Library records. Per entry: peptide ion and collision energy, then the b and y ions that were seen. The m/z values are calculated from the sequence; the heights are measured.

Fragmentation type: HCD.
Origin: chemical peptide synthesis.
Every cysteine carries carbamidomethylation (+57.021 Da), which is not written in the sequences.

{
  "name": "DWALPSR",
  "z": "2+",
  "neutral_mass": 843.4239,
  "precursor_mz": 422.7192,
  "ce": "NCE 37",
  "data": [[175.119, 34, "y1+"], [262.151, 4, "y2+"], [302.114, 37, "b2+"], [359.204, 55, "y3+"], [373.151, 5, "b3+"], [472.288, 32, "y4+"], [543.325, 100, "y5+"]]
}

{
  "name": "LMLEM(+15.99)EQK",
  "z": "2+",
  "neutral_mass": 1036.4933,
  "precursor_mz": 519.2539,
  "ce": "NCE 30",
  "data": [[147.113, 5, "y1+"], [245.132, 32, "b2+"], [275.171, 7, "y2+"], [358.216, 3, "b3+"], [397.192, 8, "y6++"], [404.214, 4, "y3+"], [462.712, 5, "y7++"], [487.258, 7, "b4+"], [551.249, 15, "y4+"], [680.292, 31, "y5+"], [793.376, 100, "y6+"], [924.417, 30, "y7+"]]
}

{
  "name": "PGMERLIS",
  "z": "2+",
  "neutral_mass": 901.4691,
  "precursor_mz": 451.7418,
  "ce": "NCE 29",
  "data": [[106.050, 4, "y1+"], [155.081, 16, "b2+"], [219.134, 3, "y2+"], [286.136, 6, "b5++"], [342.679, 22, "b6++"], [399.221, 13, "b7++"], [488.319, 3, "y4+"], [571.266, 5, "b5+"], [617.362, 10, "y5+"], [684.350, 15, "b6+"], [748.402, 25, "y6+"], [797.434, 3, "b7+"], [805.424, 100, "y7+"]]
}

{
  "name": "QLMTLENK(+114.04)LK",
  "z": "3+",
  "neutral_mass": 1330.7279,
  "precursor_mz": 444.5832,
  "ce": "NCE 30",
  "data": [[147.113, 50, "y1+"], [242.150, 41, "b2+"], [260.197, 57, "y2+"], [373.190, 13, "b3+"], [429.756, 9, "y6++"], [474.238, 26, "b4+"], [502.335, 49, "y3+"], [616.378, 100, "y4+"], [745.420, 77, "y5+"], [858.504, 22, "y6+"], [959.552, 15, "y7+"]]
}

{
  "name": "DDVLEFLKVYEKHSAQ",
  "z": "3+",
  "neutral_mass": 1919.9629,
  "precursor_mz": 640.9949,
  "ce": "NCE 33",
  "data": [[147.076, 34, "y1+"], [218.114, 7, "y2+"], [231.061, 86, "b2+"], [285.653, 1, "y5++"], [305.146, 6, "y3+"], [330.130, 73, "b3+"], [431.706, 5, "y7++"], [442.204, 27, "y4+"], [443.214, 13, "b4+"], [481.241, 3, "y8++"], [545.288, 19, "y9++"], [570.299, 19, "y5+"], [572.256, 6, "b5+"], [601.830, 16, "y10++"], [675.364, 40, "y11++"], [699.342, 14, "y6+"], [719.325, 4, "b6+"], [739.886, 73, "y12++"], [740.390, 60, "b12++"], [796.428, 100, "y13++"], [832.409, 2, "b7+"], [845.962, 23, "y14++"], [862.405, 32, "y7+"], [887.954, 1, "b15++"], [903.475, 2, "y15++"], [961.474, 23, "y8+"], [1059.572, 2, "b9+"], [1089.569, 11, "y9+"], [1202.653, 2, "y10+"]]
}

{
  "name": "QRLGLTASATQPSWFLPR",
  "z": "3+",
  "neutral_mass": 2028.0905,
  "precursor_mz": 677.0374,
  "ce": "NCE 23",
  "data": [[175.119, 1, "y1+"], [272.172, 12, "y2+"], [370.724, 2, "b7++"], [385.256, 6, "y3+"], [414.240, 5, "b8++"], [449.759, 7, "b9++"], [451.748, 40, "y7++"], [500.283, 15, "b10++"], [515.777, 3, "y8++"], [532.324, 8, "y4+"], [564.312, 28, "b11++"], [566.301, 3, "y9++"], [568.357, 3, "b5+"], [612.838, 2, "b12++"], [645.336, 1, "y11++"], [656.354, 3, "b13++"], [669.404, 2, "b6+"], [718.404, 5, "y5+"], [740.441, 7, "b7+"], [749.394, 2, "b14++"], [805.436, 5, "y6+"], [822.928, 4, "b15++"], [827.473, 6, "b8+"], [879.470, 4, "b16++"], [898.510, 13, "b9+"], [902.488, 100, "y7+"], [999.558, 6, "b10+"], [1030.547, 8, "y8+"], [1127.617, 16, "b11+"], [1131.595, 5, "y9+"]]
}

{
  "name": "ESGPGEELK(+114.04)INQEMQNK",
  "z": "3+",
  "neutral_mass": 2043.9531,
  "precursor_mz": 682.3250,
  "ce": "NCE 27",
  "data": [[147.113, 14, "y1+"], [217.082, 10, "b2+"], [261.156, 34, "y2+"], [274.103, 4, "b3+"], [325.152, 4, "y5++"], [389.214, 19, "y3+"], [446.203, 11, "y7++"], [502.745, 7, "y8++"], [520.255, 46, "y4+"], [521.246, 12, "b9++"], [557.220, 5, "b6+"], [623.814, 27, "y9++"], [649.297, 53, "y5+"], [680.356, 11, "y10++"], [698.839, 4, "b12++"], [744.877, 12, "y11++"], [777.356, 48, "y6+"], [799.347, 8, "b8+"], [809.399, 8, "y12++"], [837.909, 14, "y13++"], [886.436, 39, "y14++"], [891.399, 100, "y7+"], [914.947, 37, "y15++"], [958.463, 9, "y16++"], [1004.483, 43, "y8+"], [1041.485, 9, "b9+"], [1246.621, 7, "y9+"]]
}

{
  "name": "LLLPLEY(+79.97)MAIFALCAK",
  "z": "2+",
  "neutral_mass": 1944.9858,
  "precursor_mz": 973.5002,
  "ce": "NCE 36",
  "data": [[147.113, 17, "y1+"], [218.150, 25, "y2+"], [227.175, 97, "b2+"], [340.259, 4, "b3+"], [378.181, 82, "y3+"], [491.265, 49, "y4+"], [562.302, 62, "y5+"], [709.370, 100, "y6+"], [803.874, 31, "y13++"], [822.454, 36, "y7+"], [893.491, 45, "y8+"], [1024.532, 30, "y9+"], [1267.562, 29, "y10+"], [1396.604, 18, "y11+"], [1509.688, 14, "y12+"], [1606.741, 11, "y13+"]]
}

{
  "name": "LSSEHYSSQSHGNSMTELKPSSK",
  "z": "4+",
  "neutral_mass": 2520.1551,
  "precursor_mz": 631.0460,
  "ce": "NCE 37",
  "data": [[147.113, 9, "y1+"], [201.123, 9, "b2+"], [234.145, 14, "y2+"], [288.155, 2, "b3+"], [321.177, 13, "y3+"], [418.230, 100, "y4+"], [445.253, 3, "y8++"], [546.325, 17, "y5+"], [554.257, 11, "b5+"], [602.288, 6, "y17+++"], [622.271, 3, "b11++"], [639.822, 3, "y12++"], [650.781, 4, "b12++"], [656.642, 3, "y18+++"], [659.287, 2, "b18+++"], [659.409, 14, "y6+"], [702.329, 4, "y19+++"], [707.803, 13, "b13++"], [717.320, 8, "b6+"], [734.336, 3, "b20+++"], [751.319, 19, "b14++"], [763.346, 2, "b21+++"], [774.354, 4, "y21+++"], [788.451, 9, "y7+"], [803.364, 4, "y22+++"], [804.352, 6, "b7+"], [867.363, 4, "b16++"], [889.499, 12, "y8+"], [902.928, 5, "y17++"], [931.884, 7, "b17++"], [984.460, 4, "y18++"], [1020.539, 3, "y9+"], [1106.475, 4, "b10+"], [1221.614, 2, "y11+"], [1278.636, 4, "y12+"], [1300.555, 2, "b12+"]]
}

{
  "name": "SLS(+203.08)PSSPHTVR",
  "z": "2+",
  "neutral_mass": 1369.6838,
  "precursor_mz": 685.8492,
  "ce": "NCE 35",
  "data": [[175.119, 15, "y1+"], [201.123, 44, "b2+"], [274.187, 3, "y2+"], [305.177, 5, "y5++"], [348.693, 6, "y6++"], [375.235, 5, "y3+"], [392.209, 4, "y7++"], [440.735, 67, "y8++"], [512.294, 6, "y4+"], [609.347, 60, "y5+"], [696.379, 25, "y6+"], [783.411, 35, "y7+"], [880.464, 100, "y8+"]]
}

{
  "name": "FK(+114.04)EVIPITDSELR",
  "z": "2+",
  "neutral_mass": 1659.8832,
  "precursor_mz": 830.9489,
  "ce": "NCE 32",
  "data": [[175.119, 4, "y1+"], [288.203, 5, "y2+"], [390.214, 8, "b2+"], [504.278, 11, "y4+"], [519.256, 13, "b3+"], [618.325, 11, "b4+"], [619.305, 3, "y5+"], [720.352, 4, "y6+"], [731.409, 10, "b5+"], [757.415, 1, "y12++"], [833.436, 3, "y7+"], [930.489, 100, "y8+"], [1043.573, 25, "y9+"], [1142.642, 17, "y10+"], [1271.684, 30, "y11+"]]
}

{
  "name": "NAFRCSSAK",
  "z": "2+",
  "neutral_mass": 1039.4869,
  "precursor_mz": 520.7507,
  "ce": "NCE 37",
  "data": [[147.113, 100, "y1+"], [186.087, 27, "b2+"], [218.150, 24, "y2+"], [305.182, 8, "y3+"], [392.214, 7, "y4+"], [428.211, 11, "y7++"], [463.729, 28, "y8++"], [489.257, 7, "b4+"], [552.245, 8, "y5+"], [649.287, 9, "b5+"], [708.346, 17, "y6+"], [736.320, 11, "b6+"], [823.352, 39, "b7+"], [855.414, 37, "y7+"], [894.389, 36, "b8+"], [926.451, 13, "y8+"]]
}

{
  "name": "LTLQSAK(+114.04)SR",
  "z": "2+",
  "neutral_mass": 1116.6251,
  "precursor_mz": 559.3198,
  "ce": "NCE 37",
  "data": [[175.119, 9, "y1+"], [215.139, 24, "b2+"], [262.151, 9, "y2+"], [395.712, 2, "y6++"], [504.289, 11, "y3+"], [575.326, 23, "y4+"], [662.358, 100, "y5+"], [790.417, 65, "y6+"], [903.501, 43, "y7+"], [1004.548, 12, "y8+"]]
}

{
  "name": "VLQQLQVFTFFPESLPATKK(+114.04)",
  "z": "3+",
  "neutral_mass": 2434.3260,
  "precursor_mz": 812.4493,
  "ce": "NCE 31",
  "data": [[213.160, 7, "b2+"], [261.156, 5, "y1+"], [329.698, 9, "y5++"], [341.218, 8, "b3+"], [389.251, 7, "y2+"], [469.277, 7, "b4+"], [490.298, 9, "y3+"], [542.803, 35, "y9++"], [561.336, 3, "y4+"], [582.361, 8, "b5+"], [616.338, 9, "y10++"], [658.388, 100, "y5+"], [710.420, 11, "b6+"], [771.472, 8, "y6+"], [809.488, 14, "b7+"], [858.504, 16, "y7+"], [927.493, 1, "y15++"], [956.556, 6, "b8+"], [984.035, 1, "y16++"], [987.547, 8, "y8+"], [1057.604, 5, "b9+"], [1084.600, 55, "y9+"], [1204.672, 3, "b10+"], [1231.668, 6, "y10+"], [1351.741, 4, "b11+"], [1378.737, 2, "y11+"], [1479.784, 2, "y12+"]]
}